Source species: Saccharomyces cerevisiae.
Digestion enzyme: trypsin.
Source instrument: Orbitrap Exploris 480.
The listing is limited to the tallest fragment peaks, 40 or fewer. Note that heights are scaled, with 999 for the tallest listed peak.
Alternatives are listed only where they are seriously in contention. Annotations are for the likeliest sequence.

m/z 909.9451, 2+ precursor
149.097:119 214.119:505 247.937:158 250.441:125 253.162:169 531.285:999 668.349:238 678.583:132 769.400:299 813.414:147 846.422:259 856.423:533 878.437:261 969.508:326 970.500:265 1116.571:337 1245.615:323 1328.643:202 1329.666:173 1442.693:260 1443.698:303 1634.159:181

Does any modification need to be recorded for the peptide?
Yes. Mods: oxidation on M6.

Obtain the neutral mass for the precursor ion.
In daltons, 1817.876, from (m/z − 1.00728) × 2.

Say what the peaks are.
531.285 y5 | 668.349 y6 | 769.400 y7 | 856.423 y8 | 969.508 y9 | 1116.571 y10 | 1245.615 y11 | 214.119 b3 | 1442.693 y13-64 | 1443.698 y13-64 M+1

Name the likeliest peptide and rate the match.
- GGVVNM(ox)EFLSTHPASTR	secure

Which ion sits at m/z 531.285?
m/z 531.285: y5, the last 5 residues (PASTR), charge 1+.

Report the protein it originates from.
Mitochondrial metalloendopeptidase OMA1 (OMA1, P36163), residues 295 to 311.

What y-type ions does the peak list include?
y5, y6, y7, y8, y9, y10 and y11.